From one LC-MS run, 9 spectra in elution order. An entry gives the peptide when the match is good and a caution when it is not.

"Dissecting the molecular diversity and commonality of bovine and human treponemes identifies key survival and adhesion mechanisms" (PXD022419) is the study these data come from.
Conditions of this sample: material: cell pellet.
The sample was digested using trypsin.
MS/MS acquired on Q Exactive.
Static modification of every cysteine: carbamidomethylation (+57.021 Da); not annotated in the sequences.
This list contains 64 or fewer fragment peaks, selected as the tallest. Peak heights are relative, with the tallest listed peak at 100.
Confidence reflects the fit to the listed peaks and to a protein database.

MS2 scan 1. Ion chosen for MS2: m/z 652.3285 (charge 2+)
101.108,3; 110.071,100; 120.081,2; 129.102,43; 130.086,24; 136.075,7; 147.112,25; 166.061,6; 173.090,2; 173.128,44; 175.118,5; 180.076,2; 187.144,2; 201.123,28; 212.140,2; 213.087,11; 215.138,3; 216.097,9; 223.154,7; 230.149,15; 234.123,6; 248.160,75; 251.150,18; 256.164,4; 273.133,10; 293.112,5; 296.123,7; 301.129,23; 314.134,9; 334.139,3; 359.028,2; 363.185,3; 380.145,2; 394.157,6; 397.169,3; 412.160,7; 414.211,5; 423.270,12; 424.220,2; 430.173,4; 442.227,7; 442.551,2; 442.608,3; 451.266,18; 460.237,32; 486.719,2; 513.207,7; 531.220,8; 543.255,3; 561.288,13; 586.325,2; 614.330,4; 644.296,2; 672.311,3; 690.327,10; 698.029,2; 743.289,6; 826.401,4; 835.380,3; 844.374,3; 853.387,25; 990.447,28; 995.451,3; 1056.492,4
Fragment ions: 147.112 is y1 +K | 248.160 is y2 +T | 363.185 is y3 +D | 460.237 is y4 +P | 561.288 is y5 +T | 690.327 is y6 +E | 853.387 is y7 +Y | 990.447 is y8 +H | 201.123 is b2 +SL | 451.266 is b4 +LH | 614.330 is b5 +Y | 1056.492 is b9 | 129.102 is y1-H2O | 130.086 is y1-NH3 | 230.149 is y2-H2O | 442.227 is y4-H2O | 672.311 is y6-H2O | 835.380 is y7-H2O | 486.719 is y8-H2O^2 | 826.401 is b7-H2O | 173.128 is a2 | 423.270 is a4 | 213.087 is int. PD | 223.154 is int. LH-CO | 251.150 is int. LH | 273.133 is int. HY-CO | 293.112 is int. YE | 296.123 is int. TPD-H2O | 301.129 is int. HY | 314.134 is int. TPD | 394.157 is int. YET | 412.160 is int. HYE-H2O | 414.211 is int. LHY | 430.173 is int. HYE | 531.220 is int. HYET | 543.255 is int. LHYE | 101.108 is imm K | 110.071 is imm H | 136.075 is imm Y
Likeliest peptide: SLLHYETPDTK (secure)
Elemental formula: C58H90N14O20
Calculated monoisotopic mass: 1302.6456 Da
Precursor error: -2.4 ppm
Protein: Selenium-dependent molybdenum hydroxylase 1 (HMPREF9195_00863, A0AA87NTT9)

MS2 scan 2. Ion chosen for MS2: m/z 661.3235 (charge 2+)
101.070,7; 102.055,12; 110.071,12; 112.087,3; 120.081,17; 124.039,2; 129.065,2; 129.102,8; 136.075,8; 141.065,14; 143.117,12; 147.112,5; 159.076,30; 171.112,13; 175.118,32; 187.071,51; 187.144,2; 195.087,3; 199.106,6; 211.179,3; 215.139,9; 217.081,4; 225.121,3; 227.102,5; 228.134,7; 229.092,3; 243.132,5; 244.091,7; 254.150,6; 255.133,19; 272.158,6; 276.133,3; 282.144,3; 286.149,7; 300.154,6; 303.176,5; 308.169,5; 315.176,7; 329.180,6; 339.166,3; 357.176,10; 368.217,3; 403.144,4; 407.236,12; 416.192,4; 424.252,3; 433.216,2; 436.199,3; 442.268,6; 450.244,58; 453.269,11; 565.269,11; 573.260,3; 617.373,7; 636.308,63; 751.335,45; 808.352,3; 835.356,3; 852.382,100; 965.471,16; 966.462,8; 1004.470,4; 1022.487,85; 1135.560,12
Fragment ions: 175.118 is y1 +R | 303.176 is y2 +Q | 450.244 is y3 +F | 565.269 is y4 +D | 636.308 is y5 +A | 751.335 is y6 +D | 852.382 is y7 +T | 965.471 is y8 +L | 1022.487 is y9 +G | 187.071 is b2 +GE | 300.154 is b3 +L | 357.176 is b4 +G | 286.149 is y2-NH3 | 433.216 is y3-NH3 | 835.356 is y7-NH3 | 1004.470 is y9-H2O | 282.144 is b3-H2O | 339.166 is b4-H2O | 159.076 is a2 | 272.158 is a3 | 329.180 is a4 | 143.117 is int. LG-CO | 171.112 is int. LG | 187.144 is int. LT-CO | 215.139 is int. LT | 217.081 is int. TD | 225.121 is int. EL-H2O | 243.132 is int. EL | 276.133 is int. FQ | 403.144 is int. TDAD | 101.070 is imm Q | 102.055 is imm E | 112.087 is imm R-NH3 | 120.081 is imm F
Likeliest peptide: GELGLTDADFQR (secure)
Elemental formula: C56H88N16O21
Calculated monoisotopic mass: 1320.6310 Da
Precursor error: +1.1 ppm
Protein: FAD-binding PCMH-type domain-containing protein (HMPREF9195_01991, A0AA87NL15)

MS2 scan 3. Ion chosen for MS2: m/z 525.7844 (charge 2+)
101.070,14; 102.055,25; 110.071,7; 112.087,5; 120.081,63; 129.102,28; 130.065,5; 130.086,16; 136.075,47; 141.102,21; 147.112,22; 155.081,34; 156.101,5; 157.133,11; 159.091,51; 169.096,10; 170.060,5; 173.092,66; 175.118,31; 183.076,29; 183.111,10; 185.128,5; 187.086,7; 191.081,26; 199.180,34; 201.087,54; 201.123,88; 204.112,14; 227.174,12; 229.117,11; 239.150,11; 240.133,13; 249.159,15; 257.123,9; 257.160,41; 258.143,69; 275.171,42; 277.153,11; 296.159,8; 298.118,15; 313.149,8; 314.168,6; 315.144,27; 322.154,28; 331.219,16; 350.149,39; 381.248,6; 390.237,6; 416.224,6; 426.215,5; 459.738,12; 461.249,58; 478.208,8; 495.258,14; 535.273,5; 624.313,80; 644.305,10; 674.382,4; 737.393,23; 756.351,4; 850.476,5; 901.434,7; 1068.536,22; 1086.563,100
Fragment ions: 147.112 is y1 +K | 275.171 is y2 +Q | 461.249 is y3 +W | 624.313 is y4 +Y | 737.393 is y5 +I | 850.476 is y6 +L | 201.087 is b2 +EA | 314.168 is b3 +L | 129.102 is y1-H2O | 130.086 is y1-NH3 | 257.160 is y2-H2O | 258.143 is y2-NH3 | 183.076 is b2-H2O | 296.159 is b3-H2O | 102.055 is a1 | 173.092 is a2 | 157.133 is int. AL-CO | 185.128 is int. AL | 199.180 is int. LI-CO | 227.174 is int. LI | 249.159 is int. IY-CO | 277.153 is int. IY | 315.144 is int. WQ | 322.154 is int. YW-CO | 350.149 is int. YW | 390.237 is int. LIY | 478.208 is int. YWQ | 101.070 is imm Q | 136.075 is imm Y | 159.091 is imm W
Likeliest peptide: EALIYWQK (secure)
Elemental formula: C51H75N11O13
Calculated monoisotopic mass: 1049.5546 Da
Precursor error: -0.3 ppm
Protein: Tetratricopeptide repeat protein (HMPREF9195_00105, A0AA87NNY9)

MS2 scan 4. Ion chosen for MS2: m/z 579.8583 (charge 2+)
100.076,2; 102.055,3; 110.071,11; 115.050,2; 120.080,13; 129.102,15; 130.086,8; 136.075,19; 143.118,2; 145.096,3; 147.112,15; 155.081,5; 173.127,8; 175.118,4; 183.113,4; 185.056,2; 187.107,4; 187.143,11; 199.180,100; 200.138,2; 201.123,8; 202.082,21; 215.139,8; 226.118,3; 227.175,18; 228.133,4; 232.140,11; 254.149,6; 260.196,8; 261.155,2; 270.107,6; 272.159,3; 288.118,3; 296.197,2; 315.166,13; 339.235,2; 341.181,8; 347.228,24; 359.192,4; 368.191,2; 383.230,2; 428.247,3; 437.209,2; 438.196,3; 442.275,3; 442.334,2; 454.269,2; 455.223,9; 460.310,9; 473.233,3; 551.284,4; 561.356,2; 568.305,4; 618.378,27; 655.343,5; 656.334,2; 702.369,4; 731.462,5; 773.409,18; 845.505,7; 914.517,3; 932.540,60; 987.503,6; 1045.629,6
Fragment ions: 147.112 is y1 +K | 260.196 is y2 +L | 347.228 is y3 +S | 460.310 is y4 +I | 561.356 is y5 +T | 618.378 is y6 +G | 731.462 is y7 +L | 845.505 is y8 +N | 932.540 is y9 +S | 1045.629 is y10 +I | 227.175 is b2 +II | 428.247 is b4 +SN | 129.102 is y1-H2O | 130.086 is y1-NH3 | 914.517 is y9-H2O | 296.197 is b3-H2O | 199.180 is a2 | 173.127 is int. IS-CO | 183.113 is int. IS-H2O | 187.143 is int. TI-CO | 200.138 is int. NL-CO | 201.123 is int. IS | 202.082 is int. SN | 215.139 is int. TI | 228.133 is int. NL | 254.149 is int. LGT-H2O | 272.159 is int. LGT | 315.166 is int. ISN | 359.192 is int. GTIS
Likeliest peptide: IISNLGTISLK (secure)
Elemental formula: C52H95N13O16
Calculated monoisotopic mass: 1157.7020 Da
Precursor error: +0.1 ppm
Protein: Tetratricopeptide repeat protein (HMPREF9195_01247, A0AA87NM60)

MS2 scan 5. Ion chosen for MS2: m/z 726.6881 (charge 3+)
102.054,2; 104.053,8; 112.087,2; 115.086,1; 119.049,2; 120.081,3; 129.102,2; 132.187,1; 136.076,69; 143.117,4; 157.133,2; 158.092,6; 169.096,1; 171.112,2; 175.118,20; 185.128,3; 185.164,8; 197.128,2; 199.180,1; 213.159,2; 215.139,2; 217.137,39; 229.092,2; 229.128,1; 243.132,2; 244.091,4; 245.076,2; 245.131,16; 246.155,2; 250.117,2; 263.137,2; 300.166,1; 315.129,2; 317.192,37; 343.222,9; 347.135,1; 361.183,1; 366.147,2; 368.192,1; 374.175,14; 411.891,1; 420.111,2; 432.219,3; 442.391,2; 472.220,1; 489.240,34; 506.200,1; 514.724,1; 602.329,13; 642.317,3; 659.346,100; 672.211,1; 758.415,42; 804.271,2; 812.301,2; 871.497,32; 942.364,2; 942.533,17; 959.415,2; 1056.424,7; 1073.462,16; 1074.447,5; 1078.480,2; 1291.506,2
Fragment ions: 175.118 is y1 +R | 246.155 is y2 +A | 317.192 is y3 +A | 432.219 is y4 +D | 489.240 is y5 +G | 602.329 is y6 +L | 659.346 is y7 +G | 758.415 is y8 +V | 871.497 is y9 +L | 942.533 is y10 +A | 245.131 is b2 +ML | 374.175 is b3 +E | 959.415 is b8 | 1073.462 is b9 +N | 158.092 is y1-NH3 | 229.128 is y2-NH3 | 300.166 is y3-NH3 | 642.317 is y7-NH3 | 1056.424 is b9-NH3 | 217.137 is a2 | 143.117 is int. GL-CO | 157.133 is int. AL-CO | 171.112 is int. GL | 185.128 is int. AL | 185.164 is int. LV-CO | 213.159 is int. LV | 215.139 is int. LE-CO | 229.092 is int. NN | 243.132 is int. LE | 244.091 is int. EN | 245.076 is int. DE | 315.129 is int. GDAA | 506.200 is int. NNNY | 102.054 is imm E | 104.053 is imm M | 112.087 is imm R-NH3 | 136.076 is imm Y
Likeliest peptide: MLELDENNNYALVGLGDAAR (secure)
Elemental formula: C92H148N26O33S
Calculated monoisotopic mass: 2177.0423 Da
Precursor error: +0.1 ppm
Protein: Tetratricopeptide repeat protein (HMPREF9195_00105, A0AA87NNY9)

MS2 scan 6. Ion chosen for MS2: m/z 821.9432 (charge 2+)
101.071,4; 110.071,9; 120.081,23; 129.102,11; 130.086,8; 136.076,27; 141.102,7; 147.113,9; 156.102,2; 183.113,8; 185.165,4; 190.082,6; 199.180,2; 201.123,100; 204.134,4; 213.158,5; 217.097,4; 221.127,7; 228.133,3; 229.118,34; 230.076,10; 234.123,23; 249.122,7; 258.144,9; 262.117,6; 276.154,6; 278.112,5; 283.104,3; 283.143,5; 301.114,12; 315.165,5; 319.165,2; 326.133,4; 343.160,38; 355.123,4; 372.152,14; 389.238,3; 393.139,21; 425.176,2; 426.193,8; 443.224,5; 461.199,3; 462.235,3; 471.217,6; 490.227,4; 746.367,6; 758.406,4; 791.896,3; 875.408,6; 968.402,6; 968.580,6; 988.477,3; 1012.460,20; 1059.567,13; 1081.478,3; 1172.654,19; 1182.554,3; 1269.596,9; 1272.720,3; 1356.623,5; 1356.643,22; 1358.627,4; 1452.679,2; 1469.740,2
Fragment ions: 147.113 is y1 +K | 758.406 is y8 | 1059.567 is y11 +TSL | 1172.654 is y12 +I | 301.114 is b3 +DGQ | 372.152 is b4 +A | 471.217 is b5 +V | 129.102 is y1-H2O | 130.086 is y1-NH3 | 283.104 is b3-H2O | 355.123 is b4-NH3 | 443.224 is a5 | 101.071 is imm Q
Likeliest peptide: DGQAVITSLANAGNALK (probable)
Elemental formula: C69H119N21O25
Calculated monoisotopic mass: 1641.8686 Da
Precursor error: +2.0 ppm
Protein: Carbamate kinase (HMPREF9195_01152, A0AA87TGI9)
Likely co-fragmented peptide: DLNFYNDLISSGLHENNEIEK, charge 3, m/z 822.06; its peaks: 229.118 is b2 | 276.154 is y2 | 343.160 is b3 | 389.238 is y3 | 490.227 is b4 | 746.367 is y6 | 875.408 is y7 | 1012.460 is y8 | 1269.596 is y11 | 1356.623 is y12

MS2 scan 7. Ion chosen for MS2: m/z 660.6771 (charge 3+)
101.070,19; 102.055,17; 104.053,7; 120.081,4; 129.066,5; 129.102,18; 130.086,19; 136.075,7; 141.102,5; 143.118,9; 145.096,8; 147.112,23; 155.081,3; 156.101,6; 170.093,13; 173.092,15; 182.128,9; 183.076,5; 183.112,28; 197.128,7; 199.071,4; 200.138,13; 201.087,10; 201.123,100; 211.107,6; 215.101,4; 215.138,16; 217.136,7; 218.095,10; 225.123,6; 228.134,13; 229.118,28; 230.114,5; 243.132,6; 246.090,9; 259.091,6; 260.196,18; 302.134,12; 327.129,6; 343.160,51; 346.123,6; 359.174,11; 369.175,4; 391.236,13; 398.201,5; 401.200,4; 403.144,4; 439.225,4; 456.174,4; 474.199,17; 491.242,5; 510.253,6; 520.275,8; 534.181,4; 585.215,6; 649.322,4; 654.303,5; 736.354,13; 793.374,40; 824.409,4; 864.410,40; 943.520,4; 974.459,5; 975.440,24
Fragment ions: 147.112 is y1 +K | 491.242 is y4 +TNE | 654.303 is y5 +Y | 824.409 is y7 +GL | 243.132 is b2 +EL | 129.102 is y1-H2O | 130.086 is y1-NH3 | 225.123 is b2-H2O | 510.253 is b5-H2O | 102.055 is a1 | 215.138 is a2 | 136.075 is imm Y
Likeliest peptide: ELGIDVVIESTGLYTNEK (probable)
Elemental formula: C87H142N20O32
Calculated monoisotopic mass: 1979.0099 Da
Precursor error: -0.2 ppm
Protein: Glyceraldehyde-3-phosphate dehydrogenase (HMPREF9195_01187, A0AA87NQA6)
Likely co-fragmented peptide: DINMITAEVQAGSEEMLK, charge 3, m/z 660.32; its peaks: 229.118 is b2 | 260.196 is y2 | 343.160 is b3 | 391.236 is y3 | 474.199 is b4 | 520.275 is y4 | 649.322 is y5 | 736.354 is y6 | 793.374 is y7 | 864.410 is y8

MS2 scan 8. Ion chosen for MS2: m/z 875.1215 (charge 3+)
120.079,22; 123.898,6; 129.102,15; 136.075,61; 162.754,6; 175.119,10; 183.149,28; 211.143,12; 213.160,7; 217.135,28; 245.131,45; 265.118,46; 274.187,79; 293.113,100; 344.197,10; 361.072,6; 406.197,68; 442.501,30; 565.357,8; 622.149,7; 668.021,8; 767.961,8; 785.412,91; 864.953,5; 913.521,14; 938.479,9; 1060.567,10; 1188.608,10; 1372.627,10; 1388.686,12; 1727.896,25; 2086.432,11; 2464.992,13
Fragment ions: 175.119 is y1 +R | 274.187 is y2 +V | 785.412 is y7 | 1727.896 is y15 | 293.113 is b2 +YE | 406.197 is b3 +L | 265.118 is a2 | 183.149 is int. PI-CO | 211.143 is int. PI | 213.160 is int. IV | 217.135 is int. LM-CO | 245.131 is int. LM | 344.197 is int. MIV | 120.079 is imm F | 136.075 is imm Y
Likeliest peptide: YELMIVFPIEEAQFKPGIEDVR (probable)
Elemental formula: C122H187N27O35S
Calculated monoisotopic mass: 2622.3404 Da
Precursor error: +0.9 ppm
Protein: Small ribosomal subunit protein bS6 (rpsF, A0AA87NL03)

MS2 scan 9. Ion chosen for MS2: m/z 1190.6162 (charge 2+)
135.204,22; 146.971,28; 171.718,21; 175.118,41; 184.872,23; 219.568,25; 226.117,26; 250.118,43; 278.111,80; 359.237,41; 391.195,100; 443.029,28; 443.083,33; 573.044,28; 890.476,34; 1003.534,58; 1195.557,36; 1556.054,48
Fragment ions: 175.118 is y1 +R | 359.237 is y3 +AL | 1003.534 is y9 | 278.111 is b2 +NY | 391.195 is b3 +L | 250.118 is a2
Likeliest peptide: NYLLSDTASDAILLSDITDALR (uncertain)